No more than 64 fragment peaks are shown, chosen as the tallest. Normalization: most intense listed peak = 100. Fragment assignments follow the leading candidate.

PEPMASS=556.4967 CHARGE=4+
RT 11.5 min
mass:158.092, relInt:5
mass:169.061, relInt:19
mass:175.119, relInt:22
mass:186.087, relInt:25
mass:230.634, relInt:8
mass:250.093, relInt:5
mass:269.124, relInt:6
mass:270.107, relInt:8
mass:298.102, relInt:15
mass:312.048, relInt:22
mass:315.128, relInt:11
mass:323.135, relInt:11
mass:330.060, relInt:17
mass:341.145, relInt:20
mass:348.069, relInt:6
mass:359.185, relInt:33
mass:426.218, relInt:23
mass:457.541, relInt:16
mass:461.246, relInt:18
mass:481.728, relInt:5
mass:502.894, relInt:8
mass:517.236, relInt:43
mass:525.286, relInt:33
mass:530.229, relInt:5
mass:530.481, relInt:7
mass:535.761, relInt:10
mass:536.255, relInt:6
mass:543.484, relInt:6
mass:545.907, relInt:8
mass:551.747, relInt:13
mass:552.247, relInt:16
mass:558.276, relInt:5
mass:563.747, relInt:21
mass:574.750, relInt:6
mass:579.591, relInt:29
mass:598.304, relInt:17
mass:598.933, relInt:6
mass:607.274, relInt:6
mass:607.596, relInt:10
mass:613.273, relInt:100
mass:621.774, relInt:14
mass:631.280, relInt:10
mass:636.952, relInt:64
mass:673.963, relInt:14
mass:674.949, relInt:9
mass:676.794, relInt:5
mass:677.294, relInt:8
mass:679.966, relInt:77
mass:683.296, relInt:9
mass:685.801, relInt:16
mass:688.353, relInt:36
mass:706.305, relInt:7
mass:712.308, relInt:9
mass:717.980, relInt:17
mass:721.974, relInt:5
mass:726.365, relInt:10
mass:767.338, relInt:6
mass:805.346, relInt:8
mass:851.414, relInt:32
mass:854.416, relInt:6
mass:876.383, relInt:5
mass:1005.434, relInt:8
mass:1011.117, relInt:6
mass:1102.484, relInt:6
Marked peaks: 175.119: y1 +R | 230.634: y3++ +RE | 359.185: y5++ +QE | 517.236: y8++ +SND | 574.750: y9++ +D | 502.894: y12+++ +RAM | 545.907: y13+++ +E | 579.591: y14+++ +T | 613.273: y15+++ +T | 636.952: y16+++ +A | 679.966: y17+++ +E | 717.980: y18+++ +N | 186.087: b2 +AN | 315.128: b3 +E | 169.061: b2-NH3 | 298.102: b3-NH3 | 158.092: a2
Peptide call: ANEATTERAMDSNDQERER
Assignment confidence: 0.99
Elemental formula: C84H139N31O38S; Share of listed intensity explained: 47%; Cleavages seen: 12 of 18; Species: Caulobacter vibrioides; Neutral mass: 2221.958 Da

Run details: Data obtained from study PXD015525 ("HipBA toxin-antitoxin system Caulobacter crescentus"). Species sampled: Caulobacter vibrioides NA1000. Recorded for this sample: strain: NA1000; material: cells; genotype: wild type; time: exponential phase; medium: PYE; extract: SCX fraction, IMAC phosphopeptide enrichment. Cleavage enzyme: trypsin. Recorded with HCD fragmentation (instrument: Q Exactive).